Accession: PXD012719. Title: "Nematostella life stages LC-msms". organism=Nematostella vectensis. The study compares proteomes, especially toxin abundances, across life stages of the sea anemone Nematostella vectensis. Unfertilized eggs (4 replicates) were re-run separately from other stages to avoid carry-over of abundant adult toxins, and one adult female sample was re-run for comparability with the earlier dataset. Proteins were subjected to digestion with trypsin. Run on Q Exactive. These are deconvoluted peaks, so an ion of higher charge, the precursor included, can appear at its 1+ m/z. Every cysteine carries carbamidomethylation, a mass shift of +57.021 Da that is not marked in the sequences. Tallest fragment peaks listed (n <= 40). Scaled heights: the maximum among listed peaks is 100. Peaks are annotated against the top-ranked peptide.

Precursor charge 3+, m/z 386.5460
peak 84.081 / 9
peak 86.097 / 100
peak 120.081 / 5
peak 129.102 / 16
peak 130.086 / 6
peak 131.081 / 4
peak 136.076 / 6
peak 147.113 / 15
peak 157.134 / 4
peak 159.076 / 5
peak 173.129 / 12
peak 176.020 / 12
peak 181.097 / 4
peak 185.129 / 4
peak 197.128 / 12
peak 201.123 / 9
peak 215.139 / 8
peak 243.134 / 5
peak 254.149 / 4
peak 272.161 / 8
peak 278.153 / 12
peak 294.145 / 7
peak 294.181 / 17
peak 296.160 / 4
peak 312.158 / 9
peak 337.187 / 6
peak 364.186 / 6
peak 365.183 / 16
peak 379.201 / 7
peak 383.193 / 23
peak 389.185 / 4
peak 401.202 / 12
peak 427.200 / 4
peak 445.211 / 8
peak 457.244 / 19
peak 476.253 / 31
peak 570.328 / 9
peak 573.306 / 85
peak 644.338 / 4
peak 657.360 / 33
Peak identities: y1 (147.113), y2 (278.153), y3 (379.201), y4 (476.253), y5 (573.306), y6 (644.338), b2 (243.134), b4 (401.202), y1-H2O (129.102), y1-NH3 (130.086), y3-H2O(2+) (181.097), b3-H2O (312.158), b4-H2O (383.193), a2 (215.139), int SA-CO (131.081), int AL-CO (157.134), int SA (159.076), int IS-CO (173.129), int AL (185.129), int IS (201.123), int ISA-H2O (254.149), int ISA (272.161), int PPT (296.160), int PPTM (427.200), immonium K-NH3 (84.081), immonium L/I (86.097)
Leading candidate: EISALAPPTMK - confident, 99%
Mods: none | Theoretical neutral mass: 1156.6162 Da | Precursor mass error: -0.0 ppm | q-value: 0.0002